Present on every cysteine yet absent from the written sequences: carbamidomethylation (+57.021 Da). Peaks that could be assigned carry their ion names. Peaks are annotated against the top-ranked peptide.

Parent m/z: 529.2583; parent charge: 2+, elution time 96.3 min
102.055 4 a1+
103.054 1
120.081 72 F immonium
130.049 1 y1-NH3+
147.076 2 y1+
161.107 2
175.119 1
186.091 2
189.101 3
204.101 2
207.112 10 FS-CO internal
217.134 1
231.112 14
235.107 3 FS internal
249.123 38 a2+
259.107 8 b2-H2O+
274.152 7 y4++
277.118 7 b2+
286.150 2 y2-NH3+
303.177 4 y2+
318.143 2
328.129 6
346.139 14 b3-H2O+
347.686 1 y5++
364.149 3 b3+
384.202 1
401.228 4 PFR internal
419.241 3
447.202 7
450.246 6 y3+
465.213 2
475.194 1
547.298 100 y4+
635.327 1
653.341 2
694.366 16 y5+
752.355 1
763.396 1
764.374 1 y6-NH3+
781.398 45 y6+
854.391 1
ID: EFSFPFRQ (prob. 99%)
Modifications: none; Calculated monoisotopic mass: 1056.5029 Da; Share of listed intensity explained: 86%; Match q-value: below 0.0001; Residues the ladder does not order: E1-F2

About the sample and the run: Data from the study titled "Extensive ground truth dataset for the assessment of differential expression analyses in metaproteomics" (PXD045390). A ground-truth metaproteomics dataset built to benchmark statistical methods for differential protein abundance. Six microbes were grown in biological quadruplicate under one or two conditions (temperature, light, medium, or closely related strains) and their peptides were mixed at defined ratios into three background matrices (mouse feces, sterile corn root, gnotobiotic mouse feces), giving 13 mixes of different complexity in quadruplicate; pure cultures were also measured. Cleavage enzyme: trypsin. Instrument = Orbitrap Exploris 480; fragmentation = HCD.